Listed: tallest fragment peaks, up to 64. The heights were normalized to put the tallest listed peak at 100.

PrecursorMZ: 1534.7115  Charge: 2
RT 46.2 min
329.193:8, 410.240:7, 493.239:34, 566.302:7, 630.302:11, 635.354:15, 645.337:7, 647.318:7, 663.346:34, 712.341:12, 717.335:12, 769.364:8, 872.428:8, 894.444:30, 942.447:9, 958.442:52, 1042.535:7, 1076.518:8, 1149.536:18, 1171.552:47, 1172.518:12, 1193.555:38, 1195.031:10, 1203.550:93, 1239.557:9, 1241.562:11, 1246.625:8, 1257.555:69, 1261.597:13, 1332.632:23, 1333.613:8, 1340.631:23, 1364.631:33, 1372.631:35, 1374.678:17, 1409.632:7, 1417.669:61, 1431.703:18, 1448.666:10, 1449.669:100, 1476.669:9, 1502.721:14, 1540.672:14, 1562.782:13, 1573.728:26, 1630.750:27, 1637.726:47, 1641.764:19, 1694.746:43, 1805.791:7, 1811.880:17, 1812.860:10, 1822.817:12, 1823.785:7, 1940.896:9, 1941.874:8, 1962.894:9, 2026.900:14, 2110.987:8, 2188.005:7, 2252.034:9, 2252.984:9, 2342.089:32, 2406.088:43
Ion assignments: 329.19 [y3 +GPR] | 630.30 [y6 +GP[+15.9949]M] | 717.34 [y7 +S] | 958.44 [y10 +P[+15.9949]GA] | 1257.56 [y13 +P[+15.9949]GE] | 1540.67 [y16 +PGE] | 1637.73 [y17 +P] | 1694.75 [y18 +G] | 1822.82 [y19 +Q] | 2026.90 [y21 +GF] | 2252.03 [y23 +PQ] | 2406.09 [y25 +PG] | 1203.55 [y25^2] | 1364.63 [y29^2] | 1449.67 [y31^2 +P[+15.9949]G] | 663.35 [b8] | 1042.54 [b12] | 1246.63 [b14 +GF] | 1374.68 [b15 +Q] | 1431.70 [b16 +G] | 1811.88 [b20] | 2110.99 [b23 +P[+15.9949]GE] | 1239.56 [y13-H2O] | 1805.79 [y19-NH3] | 1195.03 [y25-NH3^2] | 645.34 [b8-H2O] | 635.35 [a8] | 493.24 [P[+15.9949]GPPGA internal]
Possible identities:
1) GLP[+15.9949]GPPGAPGPQGFQGPPGEP[+15.9949]GEP[+15.9949]GASGP[+15.9949]MGPR (0.15)
2) GLPGPP[+15.9949]GAPGPQGFQGPPGEP[+15.9949]GEP[+15.9949]GASGP[+15.9949]MGPR (0.10)
3) GLP[+15.9949]GPPGAPGPQGFQGPPGEP[+15.9949]GEP[+15.9949]GASGPM[+15.9949]GPR (0.10)
Too few site-determining ions to place the modification firmly.
Observed mass: 3067.408 Da

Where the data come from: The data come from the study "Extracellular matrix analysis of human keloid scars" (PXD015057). Source organism: Homo sapiens. The sample: material: dermis (de-epithelialized skin); extract: 4 M guanidine hydrochloride (integral ECM fraction). For digestion, trypsin was used. The instrument was Q Exactive.